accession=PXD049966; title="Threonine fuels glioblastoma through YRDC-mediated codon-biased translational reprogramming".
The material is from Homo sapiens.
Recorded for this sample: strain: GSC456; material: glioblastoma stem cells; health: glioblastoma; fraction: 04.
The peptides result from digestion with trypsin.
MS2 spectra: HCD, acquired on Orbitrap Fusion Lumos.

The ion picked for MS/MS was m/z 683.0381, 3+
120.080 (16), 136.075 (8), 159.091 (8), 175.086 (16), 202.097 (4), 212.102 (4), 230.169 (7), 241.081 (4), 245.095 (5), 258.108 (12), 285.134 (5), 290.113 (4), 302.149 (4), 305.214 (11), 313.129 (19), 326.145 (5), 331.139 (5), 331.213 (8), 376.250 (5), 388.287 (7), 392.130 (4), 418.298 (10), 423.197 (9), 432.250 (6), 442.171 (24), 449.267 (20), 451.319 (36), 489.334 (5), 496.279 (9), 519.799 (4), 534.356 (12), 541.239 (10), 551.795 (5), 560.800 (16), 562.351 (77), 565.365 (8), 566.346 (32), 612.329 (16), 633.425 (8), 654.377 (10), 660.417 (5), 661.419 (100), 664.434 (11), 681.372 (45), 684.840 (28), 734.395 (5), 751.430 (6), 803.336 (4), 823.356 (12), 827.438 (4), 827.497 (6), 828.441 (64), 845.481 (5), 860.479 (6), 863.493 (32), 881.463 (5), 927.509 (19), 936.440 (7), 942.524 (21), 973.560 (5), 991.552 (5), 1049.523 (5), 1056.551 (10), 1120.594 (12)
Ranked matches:
1. [+304.2071]-GSIVW[+15.9949]QEVFDDK[+304.2071] (90%)
Modifications: a TMTpro tag on the N-terminus, oxidation on W5 and a TMTpro tag on K12
Chemical formula: C81[13C]14H145N17[15N]4O28
Calculated monoisotopic mass: 2046.0919 Da
Precursor error: +0.3 ppm
Explained intensity: 62%
Bond coverage: 10 of 11
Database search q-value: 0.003
Organism: Homo sapiens
Stretches of unproven order: G1-S2
Annotation: b4 = 661.419, b3 = 562.351, y4 = 828.441, y3 = 681.372, y1 = 451.319, b5 = 863.493, y2 = 566.346, y8-H2O^2 = 684.840, b2 = 449.267, y5 = 927.509, immonium F = 120.080, b7 = 1120.594, a3 = 534.356, internal-QE = 258.108, cleaved tag = 305.214, y6 = 1056.551, immonium W = 159.091, a4 = 633.425, b5-H2O = 845.481, b6 = 991.552, internal-W[+15.9949]Q = 331.139, internal-VW[+15.9949] = 302.149